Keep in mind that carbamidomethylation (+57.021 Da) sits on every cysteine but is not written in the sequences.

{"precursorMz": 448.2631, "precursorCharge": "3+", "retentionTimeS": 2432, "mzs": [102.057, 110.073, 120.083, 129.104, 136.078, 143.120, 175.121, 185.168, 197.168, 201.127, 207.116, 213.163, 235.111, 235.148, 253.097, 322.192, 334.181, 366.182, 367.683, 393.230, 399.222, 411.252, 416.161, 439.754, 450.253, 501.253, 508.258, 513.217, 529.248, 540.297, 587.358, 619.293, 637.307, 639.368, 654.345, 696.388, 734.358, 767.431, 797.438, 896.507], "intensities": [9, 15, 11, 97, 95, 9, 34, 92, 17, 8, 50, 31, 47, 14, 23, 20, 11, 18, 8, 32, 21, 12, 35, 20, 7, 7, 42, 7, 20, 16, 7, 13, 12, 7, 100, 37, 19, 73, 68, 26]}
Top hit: LVAYVTGVEHVR
Confidence: 99%
Alternative assignments: -
Molecular formula: C61H99N17O17 | Theoretical neutral mass: 1341.7405 Da | Error: +20.1 ppm | Matched intensity: 43% | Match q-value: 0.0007 | Stretches of unproven order: L1-V2, A3-Y4, H10-V11
Annotation: 175.121 [y1], 411.252 [y3], 540.297 [y4], 639.368 [y5], 696.388 [y6], 797.438 [y7], 399.222 [y7++], 896.507 [y8], 213.163 [b2], 439.754 [y8-H2O++], 185.168 [a2], 334.181 [internal VAY], 366.182 [internal VEH], 102.057 [immonium E], 110.073 [immonium H], 136.078 [immonium Y]

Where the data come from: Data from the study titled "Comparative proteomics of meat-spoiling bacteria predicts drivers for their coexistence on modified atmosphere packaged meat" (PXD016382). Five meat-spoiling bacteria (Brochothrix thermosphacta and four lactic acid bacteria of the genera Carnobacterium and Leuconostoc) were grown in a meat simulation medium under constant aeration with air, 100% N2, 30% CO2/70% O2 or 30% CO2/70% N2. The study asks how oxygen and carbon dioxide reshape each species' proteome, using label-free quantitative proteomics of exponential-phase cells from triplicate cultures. Experimental condition: material: bacterial cells; medium: meat simulation medium; time: exponential growth phase. Peptides were produced with trypsin as the protease. Instrument and fragmentation method: Q Exactive HF-X, HCD.